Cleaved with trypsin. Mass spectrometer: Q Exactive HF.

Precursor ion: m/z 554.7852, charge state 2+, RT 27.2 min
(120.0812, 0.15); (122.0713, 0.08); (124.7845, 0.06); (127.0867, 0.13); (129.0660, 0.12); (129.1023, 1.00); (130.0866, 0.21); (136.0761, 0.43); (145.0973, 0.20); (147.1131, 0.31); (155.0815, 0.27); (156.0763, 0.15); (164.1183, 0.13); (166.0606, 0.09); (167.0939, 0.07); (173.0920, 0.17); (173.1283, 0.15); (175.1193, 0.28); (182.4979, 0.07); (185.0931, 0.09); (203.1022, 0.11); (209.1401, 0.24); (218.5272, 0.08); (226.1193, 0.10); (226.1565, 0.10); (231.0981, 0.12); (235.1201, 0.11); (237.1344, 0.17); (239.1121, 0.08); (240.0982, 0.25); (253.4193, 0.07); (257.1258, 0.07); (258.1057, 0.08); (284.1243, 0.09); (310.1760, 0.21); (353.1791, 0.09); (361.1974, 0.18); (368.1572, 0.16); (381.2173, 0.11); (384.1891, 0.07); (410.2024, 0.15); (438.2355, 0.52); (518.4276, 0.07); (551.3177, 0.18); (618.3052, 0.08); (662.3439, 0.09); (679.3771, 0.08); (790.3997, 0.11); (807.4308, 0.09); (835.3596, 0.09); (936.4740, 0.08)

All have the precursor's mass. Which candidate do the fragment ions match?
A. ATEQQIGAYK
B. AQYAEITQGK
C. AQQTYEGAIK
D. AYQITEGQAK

The answer is ATEQQIGAYK, option A. In terms of matched b and y ions, the counts are 9 for A, 1 for B, 1 for C and 1 for D.

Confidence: high
Peak annotations:
129.1023: y1-H2O
438.2355: y4
136.0761: imm. Y
147.1131: y1
155.0815: b2-H2O
310.1760: y2
130.0866: y1-NH3
145.0973: a2
551.3177: y5
173.0920: b2
790.3997: y7-NH3
381.2173: y3
284.1243: b3-H2O
807.4308: y7
662.3439: y6-NH3
936.4740: y8
679.3771: y6